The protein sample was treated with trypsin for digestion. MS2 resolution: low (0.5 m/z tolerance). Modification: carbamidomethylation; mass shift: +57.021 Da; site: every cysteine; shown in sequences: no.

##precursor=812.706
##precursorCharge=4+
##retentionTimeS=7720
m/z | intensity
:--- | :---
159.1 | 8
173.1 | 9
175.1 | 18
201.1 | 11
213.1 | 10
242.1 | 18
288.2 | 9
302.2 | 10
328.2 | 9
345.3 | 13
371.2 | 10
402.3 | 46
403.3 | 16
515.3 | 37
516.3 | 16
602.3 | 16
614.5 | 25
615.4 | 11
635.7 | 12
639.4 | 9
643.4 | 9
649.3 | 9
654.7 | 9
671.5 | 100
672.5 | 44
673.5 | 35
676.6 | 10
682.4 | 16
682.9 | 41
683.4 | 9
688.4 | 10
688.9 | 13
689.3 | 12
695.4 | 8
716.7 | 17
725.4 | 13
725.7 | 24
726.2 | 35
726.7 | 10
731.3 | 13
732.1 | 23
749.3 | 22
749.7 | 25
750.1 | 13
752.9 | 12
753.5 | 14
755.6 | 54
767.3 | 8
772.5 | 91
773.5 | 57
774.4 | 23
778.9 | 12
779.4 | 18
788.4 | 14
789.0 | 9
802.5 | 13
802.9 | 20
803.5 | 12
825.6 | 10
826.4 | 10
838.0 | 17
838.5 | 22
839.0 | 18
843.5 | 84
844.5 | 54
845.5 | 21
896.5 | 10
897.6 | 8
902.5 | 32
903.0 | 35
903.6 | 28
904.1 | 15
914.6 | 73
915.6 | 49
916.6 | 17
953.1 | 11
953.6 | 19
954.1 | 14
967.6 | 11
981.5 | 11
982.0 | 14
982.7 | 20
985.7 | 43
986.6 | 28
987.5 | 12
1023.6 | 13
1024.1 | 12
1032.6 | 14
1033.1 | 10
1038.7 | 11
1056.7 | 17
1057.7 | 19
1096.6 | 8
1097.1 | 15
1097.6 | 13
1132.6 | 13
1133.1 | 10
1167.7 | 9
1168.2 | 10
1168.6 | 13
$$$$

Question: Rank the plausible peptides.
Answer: {"KLSVSQVVHKAVLDVAETGTEAAAATGVIGGIR": "99%"}

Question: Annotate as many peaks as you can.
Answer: y1 = 175.1 | y2 = 288.2 | y3-NH3 = 328.2 | y3 = 345.3 | y4 = 402.3 | y4 M+1 = 403.3 | y5 or b5 = 515.3 | y6 = 614.5 | y6 M+1 = 615.4 | b6 = 643.4 | y7 = 671.5 | y7 M+1 = 672.5 | b13 2+ = 695.4 | y8 = 772.5 | y8 M+1 = 773.5 | b15 2+ or b24 3+ = 802.5 | y9-H2O = 825.6 | b16 2+ = 838.0 | y9 = 843.5 | y9 M+1 = 844.5 | b17 2+ = 903.0 | y10 = 914.6 | y10 M+1 = 915.6 | b18 2+ = 953.1 | y11-H2O = 967.6 | y11 = 985.7 | y12 = 1056.7 | b21 2+ = 1096.6 | b23 2+ or y13-H2O = 1167.7

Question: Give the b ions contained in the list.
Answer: b6, b13, b16, b17, b18 and b21.